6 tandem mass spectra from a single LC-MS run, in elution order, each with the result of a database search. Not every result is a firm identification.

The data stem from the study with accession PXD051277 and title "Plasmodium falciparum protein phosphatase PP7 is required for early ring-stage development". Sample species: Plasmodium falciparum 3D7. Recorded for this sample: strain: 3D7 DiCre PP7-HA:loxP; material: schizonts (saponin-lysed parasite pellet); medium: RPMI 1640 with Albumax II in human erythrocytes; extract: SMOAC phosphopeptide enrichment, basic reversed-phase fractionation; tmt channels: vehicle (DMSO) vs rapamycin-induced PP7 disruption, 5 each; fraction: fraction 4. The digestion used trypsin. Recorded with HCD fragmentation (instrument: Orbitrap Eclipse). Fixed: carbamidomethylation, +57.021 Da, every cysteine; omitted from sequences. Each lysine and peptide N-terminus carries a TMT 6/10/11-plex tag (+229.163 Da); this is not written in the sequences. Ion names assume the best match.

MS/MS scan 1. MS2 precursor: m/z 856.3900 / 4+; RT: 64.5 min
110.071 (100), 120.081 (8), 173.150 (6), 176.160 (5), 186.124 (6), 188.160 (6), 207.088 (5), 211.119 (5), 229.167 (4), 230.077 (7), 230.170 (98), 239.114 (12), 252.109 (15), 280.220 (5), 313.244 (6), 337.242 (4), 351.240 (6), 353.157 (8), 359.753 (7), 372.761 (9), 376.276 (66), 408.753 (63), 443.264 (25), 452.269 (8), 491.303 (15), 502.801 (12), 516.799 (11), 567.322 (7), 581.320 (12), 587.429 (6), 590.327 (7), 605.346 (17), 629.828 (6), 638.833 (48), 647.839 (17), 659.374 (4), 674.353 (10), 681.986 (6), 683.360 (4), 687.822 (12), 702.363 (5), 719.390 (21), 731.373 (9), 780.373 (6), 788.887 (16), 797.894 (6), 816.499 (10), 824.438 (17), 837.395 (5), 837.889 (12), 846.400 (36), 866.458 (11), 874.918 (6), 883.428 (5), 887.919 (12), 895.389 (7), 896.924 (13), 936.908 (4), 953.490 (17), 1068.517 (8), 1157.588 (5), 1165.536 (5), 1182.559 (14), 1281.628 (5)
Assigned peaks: 376.276 [y1 +K]; 491.303 [y2 +D]; 605.346 [y3 +N]; 719.390 [y4 +N]; 866.458 [y5 +F]; 953.490 [y6 +S]; 1068.517 [y7 +D]; 1182.559 [y8 +N]; 1281.628 [y9 +V]; 587.429 [b1 +K]; 351.240 [b2++ +N]; 816.499 [b3 +D]; 408.753 [b3++]; 687.822 [b7++]; 895.389 [b11++]; 702.363 [y4-NH3]; 1165.536 [y8-NH3]; 443.264 [b4-H3PO4++]; 516.799 [b5-H3PO4++]; 581.320 [b6-H3PO4++]; 638.833 [b7-H3PO4++]; 674.353 [b8-H3PO4++]; 731.373 [b9-H3PO4++]; 788.887 [b10-H3PO4++]; 846.400 [b11-H3PO4++]; 896.924 [b12-H3PO4++]; 936.908 [b12-H2O++]; 211.119 [internal TH-CO]; 230.077 [internal ND]; 239.114 [internal TH]; 252.109 [internal HN]; 353.157 [internal THN]; 110.071 [imm(H)]; 120.081 [imm(F)]; 230.170 [cleaved tag]
Candidates:
1. KNDS(+79.97)FEDANDDTHNVNDSFNNDK | 99%
Mods: phosphorylation on S4 | Protein's organism: Plasmodium falciparum | Residues whose order the peaks leave open: S4-D7, A8-D11, T12-N14

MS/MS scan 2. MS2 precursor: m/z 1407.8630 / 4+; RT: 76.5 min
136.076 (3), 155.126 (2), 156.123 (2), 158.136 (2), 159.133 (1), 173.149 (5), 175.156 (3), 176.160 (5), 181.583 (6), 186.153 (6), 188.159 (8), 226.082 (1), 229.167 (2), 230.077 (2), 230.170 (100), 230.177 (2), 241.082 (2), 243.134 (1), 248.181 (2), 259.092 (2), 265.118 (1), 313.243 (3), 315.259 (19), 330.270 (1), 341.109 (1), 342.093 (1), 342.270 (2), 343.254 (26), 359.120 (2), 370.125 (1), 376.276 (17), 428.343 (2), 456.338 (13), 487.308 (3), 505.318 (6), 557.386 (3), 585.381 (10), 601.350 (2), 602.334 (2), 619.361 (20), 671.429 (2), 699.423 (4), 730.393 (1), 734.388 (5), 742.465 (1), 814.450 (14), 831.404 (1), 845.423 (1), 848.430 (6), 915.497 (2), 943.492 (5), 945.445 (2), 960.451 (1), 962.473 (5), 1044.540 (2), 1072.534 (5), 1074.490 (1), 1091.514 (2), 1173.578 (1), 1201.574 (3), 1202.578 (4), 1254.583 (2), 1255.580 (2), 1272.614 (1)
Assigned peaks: 376.276 [y1 +K]; 505.318 [y2 +E]; 619.361 [y3 +N]; 734.388 [y4 +D]; 848.430 [y5 +N]; 962.473 [y6 +N]; 1091.514 [y7 +E]; 1254.583 [y8 +Y]; 343.254 [b1 +I]; 456.338 [b2 +L]; 585.381 [b3 +E]; 699.423 [b4 +N]; 814.450 [b5 +D]; 943.492 [b6 +E]; 1072.534 [b7 +E]; 1201.574 [b8 +E]; 1272.614 [b9 +A]; 487.308 [y2-H2O]; 601.350 [y3-H2O]; 602.334 [y3-NH3]; 831.404 [y5-NH3]; 945.445 [y6-NH3]; 1074.490 [y7-NH3]; 1255.580 [b9-NH3]; 315.259 [a1]; 428.343 [a2]; 557.386 [a3]; 671.429 [a4]; 915.497 [a6]; 1044.540 [a7]; 1173.578 [a8]; 230.077 [internal ND]; 241.082 [internal EE-H2O]; 243.134 [internal LE]; 259.092 [internal EE]; 341.109 [internal END-H2O]; 359.120 [internal END]; 730.393 [internal NEEK]; 136.076 [imm(Y)]; 230.170 [cleaved tag]; 1202.578 [b8 isotope]
Candidates:
1. ILENDEEEAT(+79.97)DDNEEKNEEEKNDDNEEEEEYENNDNEK | 85%
2. none of these | 15%
Mods: phosphorylation on T10 | Protein's organism: Plasmodium falciparum | Residues whose order the peaks leave open: T10-E30

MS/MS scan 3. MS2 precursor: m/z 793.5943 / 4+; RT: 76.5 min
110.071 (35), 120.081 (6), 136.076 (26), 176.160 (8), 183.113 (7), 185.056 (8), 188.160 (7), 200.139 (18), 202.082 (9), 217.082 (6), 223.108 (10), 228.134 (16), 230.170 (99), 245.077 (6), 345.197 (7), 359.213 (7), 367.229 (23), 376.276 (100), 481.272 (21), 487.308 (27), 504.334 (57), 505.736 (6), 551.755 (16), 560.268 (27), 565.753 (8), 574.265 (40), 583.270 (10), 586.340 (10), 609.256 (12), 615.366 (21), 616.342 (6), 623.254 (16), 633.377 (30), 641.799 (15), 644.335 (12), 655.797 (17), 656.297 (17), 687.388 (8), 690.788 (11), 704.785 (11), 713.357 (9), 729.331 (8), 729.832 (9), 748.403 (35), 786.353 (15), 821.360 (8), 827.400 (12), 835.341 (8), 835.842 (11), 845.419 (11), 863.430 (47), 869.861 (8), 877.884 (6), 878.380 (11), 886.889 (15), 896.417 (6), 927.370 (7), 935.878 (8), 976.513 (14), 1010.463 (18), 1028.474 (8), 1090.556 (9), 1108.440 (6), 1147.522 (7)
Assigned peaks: 376.276 [y1 +K]; 504.334 [y2 +Q]; 633.377 [y3 +E]; 748.403 [y4 +D]; 863.430 [y5 +D]; 976.513 [y6 +L]; 1090.556 [y7 +N]; 367.229 [b1 +H]; 481.272 [b2 +N]; 644.335 [b3 +Y]; 487.308 [y2-NH3]; 615.366 [y3-H2O]; 845.419 [y5-H2O]; 713.357 [b4-H3PO4]; 827.400 [b5-H3PO4]; 1028.474 [b7-H3PO4]; 1108.440 [b7-H2O]; 583.270 [b8-H3PO4++]; 623.254 [b8-H2O++]; 704.785 [b9-H3PO4++]; 835.341 [b11-H3PO4++]; 935.878 [b13-H3PO4++]; 616.342 [a3]; 200.139 [internal NI-CO]; 202.082 [internal NS]; 217.082 [internal DE-CO]; 228.134 [internal NI]; 245.077 [internal DE]; 110.071 [imm(H)]; 120.081 [imm(F)]; 136.076 [imm(Y)]; 230.170 [cleaved tag]; 835.842 [b11-H3PO4++ isotope]
Candidates:
1. HNYS(+79.97)NSNHY(+79.97)FNSNINLDDEQK | 40%
2. HNYS(+79.97)NS(+79.97)NHYFNSNINLDDEQK | 35%
3. HNYSNS(+79.97)NHY(+79.97)FNSNINLDDEQK | 20%
Protein's organism: Plasmodium falciparum

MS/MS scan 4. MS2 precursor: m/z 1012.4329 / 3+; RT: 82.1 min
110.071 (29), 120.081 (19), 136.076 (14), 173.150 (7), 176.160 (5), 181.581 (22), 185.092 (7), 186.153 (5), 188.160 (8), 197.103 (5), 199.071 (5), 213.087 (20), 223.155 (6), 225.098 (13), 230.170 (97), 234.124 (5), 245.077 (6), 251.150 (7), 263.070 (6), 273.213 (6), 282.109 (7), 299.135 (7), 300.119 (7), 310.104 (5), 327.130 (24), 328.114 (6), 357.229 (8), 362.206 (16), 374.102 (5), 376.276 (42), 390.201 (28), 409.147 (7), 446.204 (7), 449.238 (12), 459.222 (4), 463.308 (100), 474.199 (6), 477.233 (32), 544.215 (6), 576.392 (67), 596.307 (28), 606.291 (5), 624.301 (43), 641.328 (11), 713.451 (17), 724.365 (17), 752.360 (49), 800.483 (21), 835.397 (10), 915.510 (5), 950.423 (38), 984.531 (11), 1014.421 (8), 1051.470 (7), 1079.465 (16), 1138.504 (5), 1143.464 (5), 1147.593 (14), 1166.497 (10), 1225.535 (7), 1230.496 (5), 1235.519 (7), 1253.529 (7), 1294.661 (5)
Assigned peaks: 376.276 [y1 +K]; 463.308 [y2 +S]; 576.392 [y3 +L]; 713.451 [y4 +H]; 357.229 [y4++]; 800.483 [y5 +S]; 915.510 [y6 +D]; 390.201 [b1 +C]; 477.233 [b2 +S]; 624.301 [b3 +F]; 752.360 [b4 +Q]; 1014.421 [b6 +M(+15.99)D]; 1143.464 [b7 +E]; 1230.496 [b8 +S]; 223.155 [y2-H2O++]; 984.531 [y7-H3PO4]; 1147.593 [y8-H3PO4]; 1294.661 [y9-H3PO4]; 459.222 [b2-H2O]; 606.291 [b3-H2O]; 835.397 [b5-CH4SO]; 950.423 [b6-CH4SO]; 1079.465 [b7-CH4SO]; 1166.497 [b8-CH4SO]; 1253.529 [b9-CH4SO]; 362.206 [a1]; 449.238 [a2]; 596.307 [a3]; 724.365 [a4]; 185.092 [internal SP]; 197.103 [internal SH-CO]; 213.087 [internal PD]; 225.098 [internal SH]; 245.077 [internal DE]; 251.150 [internal HL]; 263.070 [internal M(+15.99)D]; 282.109 [internal SPD-H2O]; 300.119 [internal SPD]; 327.130 [internal PDN]; 474.199 [internal PDNF]; 110.071 [imm(H)]; 120.081 [imm(F)]; 136.076 [imm(Y)]; 230.170 [cleaved tag]
Candidates:
1. CSFQM(+15.99)DESSPDNFYS(+79.97)DSHLSK | 98%
Mods: oxidation on M5 and phosphorylation on S15 | Protein's organism: Plasmodium falciparum | Residues whose order the peaks leave open: M5-D6, S9-S15

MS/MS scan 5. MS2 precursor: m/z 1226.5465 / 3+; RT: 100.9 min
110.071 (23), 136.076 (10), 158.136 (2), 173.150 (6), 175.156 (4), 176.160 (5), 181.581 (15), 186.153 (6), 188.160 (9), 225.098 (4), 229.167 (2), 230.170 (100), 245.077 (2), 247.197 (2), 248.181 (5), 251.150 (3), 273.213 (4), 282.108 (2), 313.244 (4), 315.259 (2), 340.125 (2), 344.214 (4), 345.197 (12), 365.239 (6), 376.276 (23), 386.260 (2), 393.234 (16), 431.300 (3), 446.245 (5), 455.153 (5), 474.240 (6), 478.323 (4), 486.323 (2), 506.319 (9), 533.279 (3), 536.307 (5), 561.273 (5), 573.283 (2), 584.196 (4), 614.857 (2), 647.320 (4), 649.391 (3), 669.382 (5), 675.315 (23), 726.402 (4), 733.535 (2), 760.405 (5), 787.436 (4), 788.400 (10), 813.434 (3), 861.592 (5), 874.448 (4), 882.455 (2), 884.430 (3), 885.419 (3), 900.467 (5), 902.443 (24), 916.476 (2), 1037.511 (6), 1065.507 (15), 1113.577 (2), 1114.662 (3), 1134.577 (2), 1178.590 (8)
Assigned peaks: 376.276 [y1 +K]; 733.535 [y2 +K]; 861.592 [y3 +Q]; 431.300 [y3++]; 345.197 [b1 +D]; 474.240 [b2 +E]; 561.273 [b3 +S]; 675.315 [b4 +N]; 788.400 [b5 +L]; 902.443 [b6 +N]; 1065.507 [b7 +Y]; 1178.590 [b8 +L]; 884.430 [b6-H2O]; 885.419 [b6-NH3]; 446.245 [a2]; 533.279 [a3]; 647.320 [a4]; 760.405 [a5]; 874.448 [a6]; 1037.511 [a7]; 110.071 [imm(H)]; 136.076 [imm(Y)]; 230.170 [cleaved tag]
Candidates:
1. DESNLNYLHS(+79.97)DDEVFMDNSS(+79.97)DQKK | 30%
2. DESNLNYLHS(+79.97)DDEVFMDNS(+79.97)SDQKK | 30%
3. DESNLNYLHSDDEVFMDNS(+79.97)S(+79.97)DQKK | 25%
Protein's organism: Plasmodium falciparum

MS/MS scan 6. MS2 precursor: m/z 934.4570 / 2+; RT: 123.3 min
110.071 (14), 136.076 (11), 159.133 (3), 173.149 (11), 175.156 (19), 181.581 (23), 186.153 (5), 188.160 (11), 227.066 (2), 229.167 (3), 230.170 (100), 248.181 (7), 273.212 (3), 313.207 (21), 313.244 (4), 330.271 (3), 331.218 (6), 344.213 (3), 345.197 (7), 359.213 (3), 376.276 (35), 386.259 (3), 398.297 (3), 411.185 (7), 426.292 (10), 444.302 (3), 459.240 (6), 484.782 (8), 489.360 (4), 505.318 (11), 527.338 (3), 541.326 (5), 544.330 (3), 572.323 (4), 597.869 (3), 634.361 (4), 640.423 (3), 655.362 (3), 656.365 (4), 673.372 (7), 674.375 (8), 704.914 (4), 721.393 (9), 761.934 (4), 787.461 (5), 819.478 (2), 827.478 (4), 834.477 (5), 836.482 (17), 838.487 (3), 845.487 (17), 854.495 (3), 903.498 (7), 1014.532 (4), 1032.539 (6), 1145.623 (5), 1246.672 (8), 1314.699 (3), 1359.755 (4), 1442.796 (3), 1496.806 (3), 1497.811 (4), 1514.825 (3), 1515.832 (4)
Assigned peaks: 376.276 [y1 +K]; 505.318 [y2 +E]; 634.361 [y3 +E]; 721.393 [y4 +S]; 834.477 [y5 +L]; 411.185 [b1 +T(+79.97)]; 903.498 [y6-H3PO4]; 1032.539 [y7-H3PO4]; 1145.623 [y8-H3PO4]; 1246.672 [y9-H3PO4]; 1359.755 [y10-H3PO4]; 426.292 [b2-H3PO4]; 527.338 [b3-H3PO4]; 640.423 [b4-H3PO4]; 230.170 [cleaved tag]
Candidates:
1. T(+79.97)ITLES(+79.97)LSEEK | 98%
Mods: phosphorylation on T1 and phosphorylation on S6 | Protein's organism: Plasmodium falciparum | Residues whose order the peaks leave open: I2-S6